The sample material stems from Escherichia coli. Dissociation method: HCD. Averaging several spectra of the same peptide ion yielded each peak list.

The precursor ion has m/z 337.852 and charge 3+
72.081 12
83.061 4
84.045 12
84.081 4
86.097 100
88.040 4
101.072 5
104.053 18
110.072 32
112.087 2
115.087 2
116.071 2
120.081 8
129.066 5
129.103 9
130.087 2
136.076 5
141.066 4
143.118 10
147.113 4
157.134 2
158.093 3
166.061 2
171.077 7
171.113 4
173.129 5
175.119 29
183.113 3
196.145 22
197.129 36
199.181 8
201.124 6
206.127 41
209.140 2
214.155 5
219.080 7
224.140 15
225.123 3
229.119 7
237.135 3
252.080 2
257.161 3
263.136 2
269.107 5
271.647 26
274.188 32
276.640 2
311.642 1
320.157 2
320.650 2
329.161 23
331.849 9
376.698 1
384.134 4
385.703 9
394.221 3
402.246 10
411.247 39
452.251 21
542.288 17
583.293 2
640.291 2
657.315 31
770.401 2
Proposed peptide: QLIDMHVR
Reliability: 99%
Lower-ranked matches: -
Chemical formula: C43H74N14O12S; From protein: Class B acid phosphatase (aphA, P0AE22); Position in protein: 121-128
Annotation: Imm-V (72.081), Imm-Q-NH3 (84.045), Imm-L/I (86.097), Imm-D (88.040), a1 (101.072), Imm-M (104.053), Imm-H (110.072), Imm-R-NH3 (112.087), y1-NH3 (158.093), y1 (175.119), int. ID-CO (201.124), y3^2+ (206.127), int. HV-CO (209.140), a2 (214.155), b2-H2O (224.140), b2-NH3 (225.123), int. ID (229.119), int. HV (237.135), y2-NH3 (257.161), y4-NH3^2+ (263.136), int. MH (269.107), y4^2+ (271.647), y2 (274.188), y5-H2O^2+ (320.157), y5-NH3^2+ (320.650), y5^2+ (329.161), p-H2O^3+ (331.849), y6-H2O^2+ (376.698), int. DMH (384.134), y6^2+ (385.703), y3-NH3 (394.221), y3 (411.247), b4-H2O (452.251), y4 (542.288), b5-H2O (583.293), y5-NH3 (640.291), y5 (657.315), y6 (770.401)